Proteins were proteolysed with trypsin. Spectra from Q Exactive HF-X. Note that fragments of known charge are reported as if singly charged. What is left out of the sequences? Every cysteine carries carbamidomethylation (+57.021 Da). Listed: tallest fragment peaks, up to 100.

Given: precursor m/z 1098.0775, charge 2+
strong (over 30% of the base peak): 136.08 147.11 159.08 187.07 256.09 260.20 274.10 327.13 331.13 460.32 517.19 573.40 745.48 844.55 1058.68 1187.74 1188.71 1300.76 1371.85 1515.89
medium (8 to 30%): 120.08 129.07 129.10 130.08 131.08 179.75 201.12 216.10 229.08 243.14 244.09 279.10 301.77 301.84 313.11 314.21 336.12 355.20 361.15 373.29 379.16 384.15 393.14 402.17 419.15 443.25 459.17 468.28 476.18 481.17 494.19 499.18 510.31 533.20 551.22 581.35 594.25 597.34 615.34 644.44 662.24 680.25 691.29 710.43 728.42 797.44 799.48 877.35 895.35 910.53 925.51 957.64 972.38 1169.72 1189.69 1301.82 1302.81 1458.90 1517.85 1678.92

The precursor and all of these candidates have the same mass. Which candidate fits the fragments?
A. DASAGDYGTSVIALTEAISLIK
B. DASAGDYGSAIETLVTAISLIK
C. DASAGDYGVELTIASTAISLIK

It's B: DASAGDYGSAIETLVTAISLIK.

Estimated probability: 99%
Peak labels: {"y1+": 147.11, "y2+": 260.20, "y3+": 373.29, "y4+": 460.32, "y5+": 573.40, "y6+": 644.44, "y7+": 745.48, "y8+": 844.55, "y9+": 957.64, "y10+": 1058.68, "y11+": 1187.74, "y13+": 1371.85, "y14+": 1458.90, "y15+": 1515.89, "b2+": 187.07, "b3+": 274.10, "b5+": 402.17, "b6+": 517.19, "b7+": 680.25, "b10+": 895.35, "y1-H2O+": 129.10, "y1-NH3+": 130.08, "y11-H2O+": 1169.72, "b3-H2O+": 256.09, "b4-H2O+": 327.13, "b5-H2O+": 384.15, "b6-H2O+": 499.18, "b7-H2O+": 662.24, "a2+": 159.08, "internal VT": 201.12, "internal SAG": 216.10, "internal IE": 243.14, "internal AGD": 244.09, "internal DY": 279.10, "internal TLV": 314.21, "internal SAGD": 331.13, "internal GDY": 336.12, "internal YGSA": 379.16, "internal GDYG": 393.14, "internal ETLV": 443.25, "immonium Y": 136.08}